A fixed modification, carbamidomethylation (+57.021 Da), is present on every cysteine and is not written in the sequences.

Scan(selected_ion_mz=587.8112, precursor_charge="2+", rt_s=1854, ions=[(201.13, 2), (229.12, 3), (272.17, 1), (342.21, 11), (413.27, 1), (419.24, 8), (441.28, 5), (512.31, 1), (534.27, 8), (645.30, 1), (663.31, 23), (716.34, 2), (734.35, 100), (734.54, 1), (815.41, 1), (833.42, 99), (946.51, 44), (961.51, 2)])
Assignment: DIIVAEDFPR
Probability: 99%
Elemental formula: C53H83N13O17
Monoisotopic mass: 1173.6030 Da
Share of listed intensity explained: 98%
Backbone bonds with an ion: 7 of 9
Observed mass: 1173.608 Da
Ion assignments: 229.12 b2; 272.17 y2; 342.21 b3; 419.24 y3; 441.28 b4; 512.31 b5; 534.27 y4; 645.30 y5-18; 663.31 y5; 716.34 y6-18; 734.35 y6; 815.41 y7-18; 833.42 y7; 946.51 y8

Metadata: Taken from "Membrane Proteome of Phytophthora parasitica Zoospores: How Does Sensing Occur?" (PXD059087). The material is from Phytophthora nicotianae. Sample details: material: zoospore flagella membrane fraction; time: zoospore stage; medium: V8 liquid medium, then 2% water agar for 7 days, zoospores released in water; extract: membrane-enriched (Mem-PER), SDS-PAGE gel band in-gel tryptic digest. Protease for the digest: trypsin. Instrument of acquisition: timsTOF Pro.